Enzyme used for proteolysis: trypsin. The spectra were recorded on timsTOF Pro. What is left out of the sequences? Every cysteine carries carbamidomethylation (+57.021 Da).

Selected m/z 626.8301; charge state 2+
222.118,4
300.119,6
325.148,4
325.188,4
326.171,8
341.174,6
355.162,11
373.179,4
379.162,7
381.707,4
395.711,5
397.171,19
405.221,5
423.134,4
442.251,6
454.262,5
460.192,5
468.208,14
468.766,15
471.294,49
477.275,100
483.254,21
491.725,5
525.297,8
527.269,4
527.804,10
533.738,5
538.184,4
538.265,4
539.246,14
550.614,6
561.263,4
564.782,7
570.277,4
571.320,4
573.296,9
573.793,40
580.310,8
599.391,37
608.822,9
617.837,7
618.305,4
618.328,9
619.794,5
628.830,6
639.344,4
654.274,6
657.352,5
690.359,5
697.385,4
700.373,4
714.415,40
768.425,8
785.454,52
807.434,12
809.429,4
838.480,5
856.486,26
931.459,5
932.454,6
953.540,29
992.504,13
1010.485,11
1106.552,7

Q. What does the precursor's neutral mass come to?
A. 1251.646 Da, calculated as (m/z − 1.00728) × 2.

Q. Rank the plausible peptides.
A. {"(pyro)-QSTPAADKPLNK": "99%"}

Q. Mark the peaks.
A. 477.275 -> y9^2 | 785.454 -> y7 | 471.294 -> y4 | 714.415 -> y6 | 599.391 -> y5 | 953.540 -> y9 | 856.486 -> y8 | 483.254 -> int. PAADK | 397.171 -> b4 | 468.766 -> y9-NH3^2 | 468.208 -> b5 | 539.246 -> b6 | 992.504 -> b10 | 355.162 -> int. PAAD | 527.804 -> y10^2 | 580.310 -> int. PAADKP | 768.425 -> y7-NH3 | 379.162 -> b4-H2O | 1106.552 -> b11 | 300.119 -> b3 | 654.274 -> b7 | 838.480 -> y8-H2O | 454.262 -> y4-NH3 | 697.385 -> y6-NH3 | 325.188 -> int. PLN | 571.320 -> y11^2